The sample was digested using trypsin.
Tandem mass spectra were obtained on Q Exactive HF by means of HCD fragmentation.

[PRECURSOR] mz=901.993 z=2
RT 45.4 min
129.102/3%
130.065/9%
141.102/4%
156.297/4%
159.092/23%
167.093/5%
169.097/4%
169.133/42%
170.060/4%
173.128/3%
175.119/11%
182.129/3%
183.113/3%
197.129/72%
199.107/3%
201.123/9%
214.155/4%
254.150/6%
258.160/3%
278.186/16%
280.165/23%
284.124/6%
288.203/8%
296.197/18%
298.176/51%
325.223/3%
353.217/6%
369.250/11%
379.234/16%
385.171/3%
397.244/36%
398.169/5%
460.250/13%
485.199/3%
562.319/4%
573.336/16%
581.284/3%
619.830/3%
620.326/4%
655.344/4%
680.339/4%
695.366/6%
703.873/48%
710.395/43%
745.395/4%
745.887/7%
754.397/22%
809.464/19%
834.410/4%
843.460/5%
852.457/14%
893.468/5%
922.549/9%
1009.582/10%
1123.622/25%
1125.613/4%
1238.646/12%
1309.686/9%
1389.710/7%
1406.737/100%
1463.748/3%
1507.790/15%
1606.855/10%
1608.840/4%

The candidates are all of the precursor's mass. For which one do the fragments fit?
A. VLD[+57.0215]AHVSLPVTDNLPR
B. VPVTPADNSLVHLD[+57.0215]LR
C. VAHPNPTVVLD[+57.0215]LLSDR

VPVTPADNSLVHLD[+57.0215]LR, candidate B. Series b and y, matched ions: 2 for A, 23 for B and 2 for C.

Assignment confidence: probable, 90%
Peak assignments: [(1406.737, "y12"), (197.129, "b2"), (298.176, "internal PVT"), (703.873, "y12^2"), (710.395, "y5"), (169.133, "a2"), (397.244, "b4"), (1123.622, "y9"), (280.165, "internal PVT-18"), (754.397, "y13^2"), (809.464, "y6"), (296.197, "b3"), (573.336, "y4"), (278.186, "b3-18"), (379.234, "b4-18"), (1507.790, "y13"), (852.457, "y15^2"), (460.250, "y3"), (1238.646, "y10"), (369.250, "a4"), (175.119, "y1"), (1009.582, "y8"), (1606.855, "y14"), (201.123, "internal VT"), (1309.686, "y11"), (922.549, "y7"), (288.203, "y2"), (745.887, "y13-17^2"), (1389.710, "y12-17"), (695.366, "y12-17^2"), (284.124, "internal PAD"), (398.169, "internal PADN"), (843.460, "y15-18^2"), (745.395, "y13-18^2"), (562.319, "y9^2"), (655.344, "y11^2"), (620.326, "y10^2 isotope"), (169.097, "internal PA"), (141.102, "internal PA-28"), (199.107, "internal TP"), (619.830, "y10^2"), (385.171, "internal TPAD"), (183.113, "internal VT-18"), (173.128, "internal VT-28"), (485.199, "internal PADNS")]